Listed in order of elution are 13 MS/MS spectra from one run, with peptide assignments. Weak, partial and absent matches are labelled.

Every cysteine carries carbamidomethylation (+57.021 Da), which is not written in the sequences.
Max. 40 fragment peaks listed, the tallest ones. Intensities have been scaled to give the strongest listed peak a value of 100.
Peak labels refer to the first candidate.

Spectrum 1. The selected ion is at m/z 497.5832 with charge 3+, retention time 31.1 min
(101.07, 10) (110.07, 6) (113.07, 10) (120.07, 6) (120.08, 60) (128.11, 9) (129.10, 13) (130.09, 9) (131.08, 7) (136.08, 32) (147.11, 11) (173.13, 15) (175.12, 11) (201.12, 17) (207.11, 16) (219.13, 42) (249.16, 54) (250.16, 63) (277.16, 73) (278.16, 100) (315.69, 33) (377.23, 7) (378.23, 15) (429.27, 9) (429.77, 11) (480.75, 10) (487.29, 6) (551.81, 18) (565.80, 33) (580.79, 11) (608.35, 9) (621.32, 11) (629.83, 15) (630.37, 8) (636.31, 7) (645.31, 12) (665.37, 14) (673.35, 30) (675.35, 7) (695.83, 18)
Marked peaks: {"147.11": "y(1) +K", "580.79": "y(10)²⁺", "645.31": "y(11)²⁺ +E", "695.83": "y(12)²⁺ +T", "201.12": "b(2) +VT", "129.10": "y(1)-H2O", "130.09": "y(1)-NH3", "636.31": "y(11)-H2O²⁺", "173.13": "a(2)"}
ID: VTEMDNPRGETLK picked at isotope +1
Certainty: 0.85
Alternatives: another sequence or form [0.15]
Formula: C61H104N18O23S | Bonds covered: 4 of 12 | Order taken from the database: M4-L12

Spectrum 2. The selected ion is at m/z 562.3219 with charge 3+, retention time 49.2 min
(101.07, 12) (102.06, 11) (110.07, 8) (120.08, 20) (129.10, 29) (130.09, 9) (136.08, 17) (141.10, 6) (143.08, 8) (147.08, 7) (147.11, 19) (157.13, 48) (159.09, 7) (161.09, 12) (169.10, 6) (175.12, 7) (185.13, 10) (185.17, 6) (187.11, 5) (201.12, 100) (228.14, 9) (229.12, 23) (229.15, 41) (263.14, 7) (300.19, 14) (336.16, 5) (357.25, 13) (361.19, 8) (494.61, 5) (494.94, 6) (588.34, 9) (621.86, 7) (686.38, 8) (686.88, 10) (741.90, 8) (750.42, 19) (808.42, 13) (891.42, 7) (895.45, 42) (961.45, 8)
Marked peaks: {"147.11": "y(1) +K", "621.86": "y(11)²⁺", "686.38": "y(12)²⁺ +E", "750.42": "y(13)²⁺ +Q", "185.13": "b(2) +AI", "129.10": "y(1)-H2O", "130.09": "y(1)-NH3", "741.90": "y(13)-NH3²⁺", "157.13": "a(2)", "101.07": "imm(Q)", "102.06": "imm(E)", "686.88": "y(12)²⁺ iso1"}
ID: AIQEQGRGQIIETIK picked at isotope +1
Certainty: 0.80
Alternatives: another sequence or form [0.20]

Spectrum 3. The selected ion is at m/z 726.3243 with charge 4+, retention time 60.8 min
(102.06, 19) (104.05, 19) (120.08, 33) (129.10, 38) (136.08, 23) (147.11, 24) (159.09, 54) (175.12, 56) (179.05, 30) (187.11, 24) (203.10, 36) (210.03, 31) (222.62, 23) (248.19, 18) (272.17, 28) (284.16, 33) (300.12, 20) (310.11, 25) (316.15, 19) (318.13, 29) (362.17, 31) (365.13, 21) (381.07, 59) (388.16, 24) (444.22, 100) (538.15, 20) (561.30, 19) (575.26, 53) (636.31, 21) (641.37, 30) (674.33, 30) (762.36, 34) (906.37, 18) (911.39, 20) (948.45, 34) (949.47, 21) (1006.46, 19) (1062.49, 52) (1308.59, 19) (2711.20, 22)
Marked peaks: {"175.12": "y(1) +R", "444.22": "y(4) +PGD", "222.62": "y(4)²⁺", "674.33": "y(6) +VM", "203.10": "b(2) +TT", "318.13": "b(3) +D", "575.26": "b(6) +VTG", "300.12": "b(3)-H2O", "316.15": "internal TDV", "102.06": "imm(E)", "104.05": "imm(M)"}
ID: TTDVTGSVESVETDKGEETNM(ox)VMPGDR picked at isotope +2
Certainty: 0.40
Alternatives: TTDVTGSVESVETDKGEETN(deam)M(ox)VMPGDR picked at isotope +1 [0.20]; another sequence or form [0.40]
Either deamidation, or the instrument picked a heavier isotope.

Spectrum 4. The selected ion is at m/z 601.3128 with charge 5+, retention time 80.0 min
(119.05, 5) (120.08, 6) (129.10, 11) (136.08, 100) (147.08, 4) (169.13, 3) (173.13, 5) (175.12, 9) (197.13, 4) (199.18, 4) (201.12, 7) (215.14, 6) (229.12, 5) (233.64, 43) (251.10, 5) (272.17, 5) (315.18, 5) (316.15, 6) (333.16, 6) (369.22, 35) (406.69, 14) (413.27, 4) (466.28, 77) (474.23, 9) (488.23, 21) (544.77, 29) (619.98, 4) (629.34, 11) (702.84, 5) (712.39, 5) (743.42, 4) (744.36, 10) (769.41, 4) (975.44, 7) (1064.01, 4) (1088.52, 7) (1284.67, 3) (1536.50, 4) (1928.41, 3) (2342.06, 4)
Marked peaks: {"175.12": "y(1) +R", "272.17": "y(2) +P", "369.22": "y(3) +P", "466.28": "y(4) +P", "233.64": "y(4)²⁺", "629.34": "y(5) +Y", "315.18": "y(5)²⁺", "744.36": "y(6) +D", "333.16": "b(5)²⁺", "406.69": "b(6)²⁺ +F", "975.44": "b(7) +Y", "488.23": "b(7)²⁺", "1088.52": "b(8) +L", "544.77": "b(8)²⁺", "169.13": "internal PV-CO", "173.13": "internal LS-CO", "197.13": "internal PV", "201.12": "internal LS", "229.12": "internal LD", "316.15": "internal LSD", "120.08": "imm(F)", "136.08": "imm(Y)"}
ID: QRHENFYLLSDEKPVLSSLDYPPPR picked at isotope +2
Certainty: 0.90
Formula: C136H206N36O41 | Bonds covered: 10 of 24 | Order taken from the database: Q1-N5, L9-L19

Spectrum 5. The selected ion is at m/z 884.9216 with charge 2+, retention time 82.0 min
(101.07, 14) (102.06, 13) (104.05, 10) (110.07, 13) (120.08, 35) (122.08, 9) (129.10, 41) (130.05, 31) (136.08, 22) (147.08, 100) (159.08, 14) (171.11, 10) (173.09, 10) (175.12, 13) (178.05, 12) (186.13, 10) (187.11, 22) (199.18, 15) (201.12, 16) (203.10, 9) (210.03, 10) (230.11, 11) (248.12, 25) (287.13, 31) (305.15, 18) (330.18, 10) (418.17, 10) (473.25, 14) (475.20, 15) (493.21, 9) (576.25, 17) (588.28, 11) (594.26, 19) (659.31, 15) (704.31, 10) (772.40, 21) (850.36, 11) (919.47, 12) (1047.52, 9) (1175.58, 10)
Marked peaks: {"147.08": "y(1) +Q", "248.12": "y(2) +T", "305.15": "y(3) +G", "493.21": "y(5) +GM", "594.26": "y(6) +T", "850.36": "y(9) +QGA", "186.13": "b(2) +GK", "473.25": "b(5) +GMV", "588.28": "b(6) +D", "659.31": "b(7) +A", "772.40": "b(8) +L", "919.47": "b(9) +F", "1047.52": "b(10) +Q", "1175.58": "b(12) +GA", "130.05": "y(1)-NH3", "230.11": "y(2)-H2O", "287.13": "y(3)-H2O", "418.17": "y(4)-H2O", "475.20": "y(5)-H2O", "576.25": "y(6)-H2O", "704.31": "y(8)-H2O", "159.08": "internal TG", "173.09": "internal AT", "101.07": "imm(Q)", "104.05": "imm(M)", "120.08": "imm(F)"}
ID: GKGMVDALFQGATGMGTQ
Certainty: 0.99
Formula: C74H121N21O25S2 | Precursor error: +0.1 ppm | Bonds covered: 12 of 17 | Order taken from the database: G1-K2, G3-V5, G11-A12, G14-M15

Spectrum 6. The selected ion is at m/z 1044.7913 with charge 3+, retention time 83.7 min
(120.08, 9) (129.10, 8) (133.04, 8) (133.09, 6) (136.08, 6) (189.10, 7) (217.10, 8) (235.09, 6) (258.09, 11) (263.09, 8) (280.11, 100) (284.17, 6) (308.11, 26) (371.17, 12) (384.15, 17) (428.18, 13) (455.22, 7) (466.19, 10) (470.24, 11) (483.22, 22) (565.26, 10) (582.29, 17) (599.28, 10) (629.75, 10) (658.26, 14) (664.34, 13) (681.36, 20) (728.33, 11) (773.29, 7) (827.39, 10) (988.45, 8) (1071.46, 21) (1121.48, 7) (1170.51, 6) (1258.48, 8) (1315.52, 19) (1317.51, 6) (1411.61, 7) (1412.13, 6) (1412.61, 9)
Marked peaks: {"284.17": "y(2) +HK", "1258.48": "y(10)", "629.75": "y(10)²⁺", "1315.52": "y(11) +G", "658.26": "y(11)²⁺", "1071.46": "y(18)²⁺", "1170.51": "y(20)²⁺ +VV", "1411.61": "y(25)²⁺", "308.11": "b(2) +CF", "988.45": "b(9)", "129.10": "y(1)-H2O", "773.29": "b(7)-NH3", "133.04": "a(1)", "280.11": "a(2)", "258.09": "internal PC", "371.17": "internal PCI", "384.15": "internal PDGN", "470.24": "internal VPCI", "483.22": "internal PDGNV", "582.29": "internal PDGNVV", "599.28": "internal PCIVE", "728.33": "internal PCIVEE", "120.08": "imm(F)"}
ID: CFPDGNVVVPCIVEEVGPENCACNEHK picked at isotope +3
Certainty: 0.60
Alternatives: another sequence or form [0.40]

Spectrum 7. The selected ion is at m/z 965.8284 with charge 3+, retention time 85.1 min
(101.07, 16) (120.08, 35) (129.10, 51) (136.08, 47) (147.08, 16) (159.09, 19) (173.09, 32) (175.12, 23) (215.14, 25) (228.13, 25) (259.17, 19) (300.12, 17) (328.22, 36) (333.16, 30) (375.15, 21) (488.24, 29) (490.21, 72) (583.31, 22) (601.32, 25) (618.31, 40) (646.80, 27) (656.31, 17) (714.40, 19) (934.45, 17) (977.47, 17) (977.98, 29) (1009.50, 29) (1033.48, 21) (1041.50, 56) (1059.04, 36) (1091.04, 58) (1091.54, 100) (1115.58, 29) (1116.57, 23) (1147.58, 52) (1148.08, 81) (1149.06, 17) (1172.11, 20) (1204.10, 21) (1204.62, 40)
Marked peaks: {"175.12": "y(1) +R", "977.47": "y(17)²⁺", "1041.50": "y(18)²⁺ +Q", "1091.04": "y(19)²⁺ +V", "1147.58": "y(20)²⁺ +L", "173.09": "b(2) +AT", "375.15": "b(4) +SD", "488.24": "b(5) +L", "601.32": "b(6) +L", "714.40": "b(7) +L", "1009.50": "y(18)-CH4SO²⁺", "1059.04": "y(19)-CH4SO²⁺", "1115.58": "y(20)-CH4SO²⁺", "583.31": "b(6)-H2O", "101.07": "imm(Q)", "136.08": "imm(Y)", "977.98": "y(17)²⁺ iso1", "1091.54": "y(19)²⁺ iso1", "1148.08": "y(20)²⁺ iso1"}
ID: ATSDLLLVQSDLYTM(ox)EEGSVLRNPAR picked at isotope +1
Certainty: 0.90
Formula: C123H204N34O44S | Bonds covered: 8 of 25 | Source protein: UTP--glucose-1-phosphate uridylyltransferase (AXG93_267s1180, A0A176VMI2) | Order taken from the database: A1-T2, S3-D4, S10-A25

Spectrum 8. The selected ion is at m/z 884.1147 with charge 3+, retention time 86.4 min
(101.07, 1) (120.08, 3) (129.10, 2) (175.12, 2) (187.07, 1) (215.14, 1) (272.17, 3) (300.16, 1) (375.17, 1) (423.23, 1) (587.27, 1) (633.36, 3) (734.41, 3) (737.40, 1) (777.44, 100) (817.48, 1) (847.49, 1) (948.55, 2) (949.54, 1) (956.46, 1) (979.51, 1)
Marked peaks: {"423.23": "y(3) +FEK", "633.36": "y(5) +PL", "734.41": "y(6) +T", "847.49": "y(7) +I", "948.55": "y(8) +T", "215.14": "b(2) +IT", "587.27": "b(5) +DQE", "956.46": "b(8) +LQQ", "129.10": "y(1)-H2O", "101.07": "imm(Q)", "120.08": "imm(F)"}
ID: ITDQELQQITSGDSNATITPLFEK picked at isotope +1
Certainty: 0.90
Formula: C114H185N29O43 | Bonds covered: 8 of 23 | Order taken from the database: I1-T2, D3-E5, L6-Q8, I9-A16, P20-L21, F22-K24

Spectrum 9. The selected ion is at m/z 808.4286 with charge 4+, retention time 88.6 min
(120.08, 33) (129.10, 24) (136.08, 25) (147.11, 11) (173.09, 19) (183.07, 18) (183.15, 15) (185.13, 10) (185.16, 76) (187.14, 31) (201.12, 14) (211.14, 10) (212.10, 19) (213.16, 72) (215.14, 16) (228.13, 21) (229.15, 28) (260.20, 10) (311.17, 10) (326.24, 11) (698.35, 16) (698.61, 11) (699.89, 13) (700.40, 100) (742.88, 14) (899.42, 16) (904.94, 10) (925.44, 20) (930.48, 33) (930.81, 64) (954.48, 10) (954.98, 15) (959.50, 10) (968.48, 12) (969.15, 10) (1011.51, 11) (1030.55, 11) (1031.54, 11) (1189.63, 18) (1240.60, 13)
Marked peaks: {"147.11": "y(1) +K", "959.50": "y(8)", "1030.55": "y(9) +A", "742.88": "y(13)²⁺", "930.48": "y(25)³⁺", "968.48": "y(26)³⁺ +N", "213.16": "b(2) +IV", "326.24": "b(3) +L", "129.10": "y(1)-H2O", "185.16": "a(2)", "228.13": "internal VAG", "311.17": "internal PNV", "120.08": "imm(F)", "930.81": "y(25)³⁺ iso1"}
ID: IVLNPNVFTDFKVAGEPEEVAADEELVRK picked at isotope +2
Certainty: 0.85
Alternatives: another sequence or form [0.15]
Formula: C145H230N36O47 | Bonds covered: 7 of 28 | Source protein: Clu domain-containing protein (Mp_6g08800, A0AAF6BQ08) | Order taken from the database: I1-V2, P5-E16, P17-V20, A22-R28

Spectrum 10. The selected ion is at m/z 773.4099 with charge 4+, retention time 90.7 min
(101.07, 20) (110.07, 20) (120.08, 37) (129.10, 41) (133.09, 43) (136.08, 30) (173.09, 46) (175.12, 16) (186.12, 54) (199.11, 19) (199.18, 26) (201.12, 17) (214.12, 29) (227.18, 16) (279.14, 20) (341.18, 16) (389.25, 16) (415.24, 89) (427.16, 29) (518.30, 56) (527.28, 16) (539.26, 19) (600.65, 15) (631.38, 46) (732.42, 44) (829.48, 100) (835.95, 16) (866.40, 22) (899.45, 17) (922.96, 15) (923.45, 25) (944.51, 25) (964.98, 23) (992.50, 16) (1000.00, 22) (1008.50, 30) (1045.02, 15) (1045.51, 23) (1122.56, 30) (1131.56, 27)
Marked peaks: {"175.12": "y(1) +R", "389.25": "y(3) +LT", "518.30": "y(4) +E", "631.38": "y(5) +I", "732.42": "y(6) +T", "829.48": "y(7) +P", "415.24": "y(7)²⁺", "944.51": "y(8) +D", "186.12": "y(3)-H2O²⁺", "427.16": "b(5)-NH3", "539.26": "b(6)-H2O", "835.95": "b(16)-NH3²⁺", "964.98": "b(18)-NH3²⁺", "1122.56": "b(21)-NH3²⁺", "101.07": "a(1)", "199.11": "internal PT", "201.12": "internal LS", "341.18": "internal PDK", "110.07": "imm(H)"}
ID: QSNGGLPDKVLSLQHLEESLDPTIELTR picked at isotope +1
Certainty: 0.90
Formula: C133H221N37O47 | Bonds covered: 7 of 27 | Order taken from the database: Q1-L20, L26-T27

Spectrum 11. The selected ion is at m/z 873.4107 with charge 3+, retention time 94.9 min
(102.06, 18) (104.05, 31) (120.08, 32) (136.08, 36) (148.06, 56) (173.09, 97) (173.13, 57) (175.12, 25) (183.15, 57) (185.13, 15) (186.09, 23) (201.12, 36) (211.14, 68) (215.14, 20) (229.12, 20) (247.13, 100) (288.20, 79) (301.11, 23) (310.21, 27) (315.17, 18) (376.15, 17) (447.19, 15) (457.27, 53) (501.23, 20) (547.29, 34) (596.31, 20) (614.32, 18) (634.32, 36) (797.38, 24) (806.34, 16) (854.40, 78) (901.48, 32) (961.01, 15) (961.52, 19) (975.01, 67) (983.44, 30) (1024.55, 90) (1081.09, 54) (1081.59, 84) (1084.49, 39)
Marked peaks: {"175.12": "y(1) +R", "288.20": "y(2) +I", "547.29": "y(5) +GSD", "634.32": "y(6) +S", "797.38": "y(7) +Y", "854.40": "y(8) +G", "983.44": "y(9) +E", "1084.49": "y(10) +T", "201.12": "b(2) +TV", "315.17": "b(3) +N", "501.23": "b(5) +AD", "614.32": "b(6) +L", "596.31": "b(6)-H2O", "173.13": "a(2)", "301.11": "internal NAD", "376.15": "internal PYD", "447.19": "internal PYDA", "102.06": "imm(E)", "104.05": "imm(M)", "136.08": "imm(Y)"}
ID: TVNADLPYDAMVELTEGYSGSDIR picked at isotope +2
Certainty: 0.99
Formula: C112H174N28O42S | Bonds covered: 12 of 23 | Order taken from the database: T1-V2, A4-D5, P7-L14, G20-D22

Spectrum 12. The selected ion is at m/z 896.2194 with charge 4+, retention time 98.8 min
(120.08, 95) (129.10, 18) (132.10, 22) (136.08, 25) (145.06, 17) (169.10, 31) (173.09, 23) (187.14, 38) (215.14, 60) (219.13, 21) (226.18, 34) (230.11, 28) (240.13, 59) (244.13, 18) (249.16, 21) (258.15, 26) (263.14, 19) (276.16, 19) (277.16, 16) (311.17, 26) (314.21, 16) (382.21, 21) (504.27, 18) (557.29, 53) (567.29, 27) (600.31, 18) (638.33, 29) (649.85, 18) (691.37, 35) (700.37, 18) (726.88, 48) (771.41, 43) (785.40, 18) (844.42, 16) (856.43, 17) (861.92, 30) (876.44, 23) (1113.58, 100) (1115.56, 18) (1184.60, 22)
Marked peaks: {"276.16": "y(2) +EK", "504.27": "y(4) +VE", "1113.58": "y(11)", "557.29": "y(11)²⁺", "1184.60": "y(12) +A", "215.14": "b(2) +TL", "314.21": "b(3) +V", "771.41": "b(7)", "129.10": "y(1)-H2O", "258.15": "y(2)-H2O", "187.14": "a(2)", "169.10": "internal AP", "173.09": "internal TA", "240.13": "internal APA", "244.13": "internal TAA", "311.17": "internal APAA", "382.21": "internal PAAAA", "120.08": "imm(F)"}
ID: TLVDTLQEELGVTAAAFAPAAAAGGAAPAEAAAVVEEK picked at isotope +1
Certainty: 0.60
Alternatives: another sequence or form [0.40]

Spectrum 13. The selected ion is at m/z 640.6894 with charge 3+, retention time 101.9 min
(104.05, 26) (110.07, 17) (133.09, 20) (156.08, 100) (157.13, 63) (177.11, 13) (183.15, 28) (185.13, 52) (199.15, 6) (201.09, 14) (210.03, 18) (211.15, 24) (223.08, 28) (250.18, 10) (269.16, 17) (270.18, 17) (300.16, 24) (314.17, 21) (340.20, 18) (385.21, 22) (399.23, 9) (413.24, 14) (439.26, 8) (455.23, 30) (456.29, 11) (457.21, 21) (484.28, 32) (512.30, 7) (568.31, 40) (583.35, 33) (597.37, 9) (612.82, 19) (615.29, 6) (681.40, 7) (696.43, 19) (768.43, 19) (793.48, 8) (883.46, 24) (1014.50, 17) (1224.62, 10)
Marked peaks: {"156.08": "y(1) +H", "269.16": "y(2) +I", "340.20": "y(3) +A", "455.23": "y(4) +D", "568.31": "y(5) +I", "681.40": "y(6) +L", "768.43": "y(7) +S", "883.46": "y(8) +D", "1014.50": "y(9) +M", "1224.62": "y(11) +PL", "612.82": "y(11)²⁺", "185.13": "b(2) +AL", "314.17": "b(3) +E", "385.21": "b(4) +A", "484.28": "b(5) +V", "583.35": "b(6) +V", "696.43": "b(7) +L", "793.48": "b(8) +P", "157.13": "a(2)", "456.29": "a(5)", "183.15": "internal LP-CO", "199.15": "internal VV", "201.09": "internal EA", "211.15": "internal LP", "270.18": "internal AVV", "300.16": "internal EAV", "399.23": "internal EAVV", "413.24": "internal LEAV", "457.21": "internal PLMD", "104.05": "imm(M)", "110.07": "imm(H)"}
ID: ALEAVVLPLMDSLIDAIH
Certainty: 0.99
Formula: C87H146N20O26S | Precursor error: +1.3 ppm | Bonds covered: 16 of 17 | Source protein: Adenylosuccinate lyase (AXG93_2752s1670, A0A176VV32) | Order taken from the database: A1-L2

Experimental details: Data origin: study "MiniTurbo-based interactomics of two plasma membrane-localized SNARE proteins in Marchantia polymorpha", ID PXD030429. The analysed material came from Marchantia polymorpha. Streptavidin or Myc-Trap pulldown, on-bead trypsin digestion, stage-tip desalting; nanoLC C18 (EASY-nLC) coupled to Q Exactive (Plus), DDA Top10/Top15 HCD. Digestion enzyme: trypsin. The measurements used Q Exactive as the mass spectrometer and HCD for fragmentation.